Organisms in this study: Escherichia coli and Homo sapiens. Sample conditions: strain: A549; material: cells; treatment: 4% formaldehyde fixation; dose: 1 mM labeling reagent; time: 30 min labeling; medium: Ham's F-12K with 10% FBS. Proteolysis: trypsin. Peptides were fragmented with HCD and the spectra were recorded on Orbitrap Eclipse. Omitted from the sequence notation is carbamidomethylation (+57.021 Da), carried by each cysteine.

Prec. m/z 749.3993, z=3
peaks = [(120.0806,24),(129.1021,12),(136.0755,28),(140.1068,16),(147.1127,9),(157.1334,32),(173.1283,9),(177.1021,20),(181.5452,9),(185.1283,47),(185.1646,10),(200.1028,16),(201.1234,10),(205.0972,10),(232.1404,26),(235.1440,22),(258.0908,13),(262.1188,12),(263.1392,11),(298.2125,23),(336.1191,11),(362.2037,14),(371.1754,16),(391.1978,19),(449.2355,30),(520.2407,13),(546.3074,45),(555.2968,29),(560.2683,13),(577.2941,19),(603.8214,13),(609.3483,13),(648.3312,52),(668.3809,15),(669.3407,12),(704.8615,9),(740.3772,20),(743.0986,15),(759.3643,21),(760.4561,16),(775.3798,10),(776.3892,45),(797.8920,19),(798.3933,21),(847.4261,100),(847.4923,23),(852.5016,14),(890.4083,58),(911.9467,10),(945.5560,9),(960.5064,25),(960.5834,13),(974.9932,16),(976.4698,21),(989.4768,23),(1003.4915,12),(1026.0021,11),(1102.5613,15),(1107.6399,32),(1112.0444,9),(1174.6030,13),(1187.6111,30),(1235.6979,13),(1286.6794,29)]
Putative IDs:
#1 AILPCIK(prop)GYDVIAQAQSGTGK, 70%
#2 AIIPCIK(prop)GYDVIAQAQSGTGK, 20%
The sequence fits with Ile and with Leu.
Neutral mass: 2245.176 Da
Annotation for the leading candidate:
y1-H2O 129.1021
immonium Y 136.0755
y1 147.1127
a2 157.1334
b2 185.1283
int AQ 200.1028
int PC 258.0908
b3 298.2125
int GYD 336.1191
y4 362.2037
int LPC 371.1754
y5 449.2355
int K(prop)GYD 520.2407
b5 555.2968
y6-NH3 560.2683
y6 577.2941
y7 648.3312
b6 668.3809
y13 2+ 669.3407
y8-NH3 759.3643
int PCIK(prop)GY 775.3798
y8 776.3892
y9 847.4261
b7 852.5016
y10 960.5064
y18 2+ 974.9932
y12 1174.6030
b10 1187.6111
b11 1286.6794